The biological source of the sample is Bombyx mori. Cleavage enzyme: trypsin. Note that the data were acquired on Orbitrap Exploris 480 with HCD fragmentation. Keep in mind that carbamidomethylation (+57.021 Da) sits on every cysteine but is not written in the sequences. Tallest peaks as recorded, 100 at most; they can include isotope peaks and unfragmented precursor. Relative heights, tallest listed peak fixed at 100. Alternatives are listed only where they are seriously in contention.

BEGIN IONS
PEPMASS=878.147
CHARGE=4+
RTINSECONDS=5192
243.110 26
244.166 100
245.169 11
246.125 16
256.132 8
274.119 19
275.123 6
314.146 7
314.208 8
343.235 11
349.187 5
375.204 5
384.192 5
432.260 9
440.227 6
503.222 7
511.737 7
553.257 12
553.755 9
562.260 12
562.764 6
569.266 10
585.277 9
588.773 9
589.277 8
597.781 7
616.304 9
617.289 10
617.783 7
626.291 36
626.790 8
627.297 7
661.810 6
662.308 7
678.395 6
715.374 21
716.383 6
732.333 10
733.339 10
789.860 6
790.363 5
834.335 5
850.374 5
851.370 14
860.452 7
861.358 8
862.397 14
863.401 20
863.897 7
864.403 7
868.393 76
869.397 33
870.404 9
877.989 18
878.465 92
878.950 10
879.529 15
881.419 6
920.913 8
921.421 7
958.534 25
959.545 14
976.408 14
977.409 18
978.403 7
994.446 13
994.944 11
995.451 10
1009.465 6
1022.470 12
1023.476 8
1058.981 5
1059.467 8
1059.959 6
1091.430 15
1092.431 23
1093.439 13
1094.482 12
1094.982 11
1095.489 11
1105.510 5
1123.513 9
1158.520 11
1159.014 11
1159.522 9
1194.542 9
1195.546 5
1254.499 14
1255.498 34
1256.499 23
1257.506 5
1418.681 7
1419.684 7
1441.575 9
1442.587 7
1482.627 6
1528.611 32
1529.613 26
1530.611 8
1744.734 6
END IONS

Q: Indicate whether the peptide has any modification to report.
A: Nope.

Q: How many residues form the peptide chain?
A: 32 residues.

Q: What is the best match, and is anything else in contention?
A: NQADRPADPGTAGAAEFDFCGCGWPHHMLVPK [99%]

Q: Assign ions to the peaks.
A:
244.166  y2
868.393  b8
626.291  b13^2+
869.397  b8 isotope
243.110  b2
958.534  y8
715.374  int. PHHMLV
863.401  y14^2+
851.370  b8-NH3
959.545  y8 isotope
994.446  y16^2+
1022.470  b10
562.260  b11^2+
1094.482  y18^2+
553.257  b11-H2O^2+
245.169  y2 isotope
343.235  y3
1094.982  y18^2+ isotope
1159.014  y20^2+ isotope
1095.489  y18^2+ 2nd isotope
1158.520  y20^2+
994.944  y16^2+ isotope
995.451  y16^2+ 2nd isotope
617.289  b13-H2O^2+
616.304  int. PHHML
1159.522  y20^2+ 2nd isotope
870.404  b8 2nd isotope
1123.513  b11
553.755  b11-H2O^2+ isotope
1194.542  b12
588.773  b12-H2O^2+
585.277  b5
589.277  b12-H2O^2+ isotope
920.913  y15^2+
626.790  b13^2+ isotope
256.132  int. PGT
1023.476  b10 isotope
511.737  b10^2+
863.897  y14^2+ isotope
627.297  b13^2+ 2nd isotope
662.308  b14^2+ isotope
921.421  y15^2+ isotope
864.403  y14^2+ 2nd isotope
1418.681  y12
1419.684  y12 isotope
617.783  b13-NH3^2+
597.781  b12^2+
503.222  b10-NH3^2+
314.146  b3
716.383  int. PHHMLV isotope
562.764  b11^2+ isotope
789.860  y13^2+
661.810  b14^2+
440.227  int. ADRP
1105.510  b11-H2O
384.192  int. PGTAG
1195.546  b12 isotope
1058.981  y17^2+
790.363  y13^2+ isotope
850.374  b8-H2O

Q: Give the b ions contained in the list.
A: b2, b3, b5, b8, b10, b11, b12, b13 and b14.

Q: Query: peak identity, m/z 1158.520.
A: The peak at m/z 1158.520 comes from y20^2+, that is, the last 20 residues (GAAEFDFCGCGWPHHMLVPK), charge 2+.

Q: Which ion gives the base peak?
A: m/z 244.166 is y2: the last 2 residues (PK), charge 1+.